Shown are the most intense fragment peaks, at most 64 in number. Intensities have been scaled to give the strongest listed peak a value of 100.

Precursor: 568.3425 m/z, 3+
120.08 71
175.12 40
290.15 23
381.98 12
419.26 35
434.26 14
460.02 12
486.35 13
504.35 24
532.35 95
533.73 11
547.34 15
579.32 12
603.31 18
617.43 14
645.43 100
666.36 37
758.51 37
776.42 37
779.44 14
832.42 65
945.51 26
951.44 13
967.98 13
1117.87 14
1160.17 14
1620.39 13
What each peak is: 175.12 -> y1 +R; 290.15 -> y2 +D; 603.31 -> y5 +AIE; 832.42 -> y8 +GAT; 945.51 -> y9 +L; 419.26 -> b1 +[TMTpro]-N; 532.35 -> b2 +L; 645.43 -> b3 +L; 758.51 -> b4 +L; 504.35 -> a2; 617.43 -> a3
Putative peptide: [TMTpro]-NLLLLGATAIEDR (secure, 99%)
Mods: a TMTpro tag on the N-terminus
Elemental formula: C69[13C]7H132N18[15N]2O23
Cleavages seen: 8 of 12
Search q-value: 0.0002
Protein match: Phospholipid-transporting ATPase IB (Atp8a2, P98200)
Protein's organism: Mus musculus
Measured neutral mass: 1702.006 Da

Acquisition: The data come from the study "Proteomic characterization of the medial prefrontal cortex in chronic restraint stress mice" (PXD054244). Taxon: Mus musculus. Recorded for this sample: material: medial prefrontal cortex. The digest was prepared with trypsin. Recorded on Orbitrap Fusion Lumos.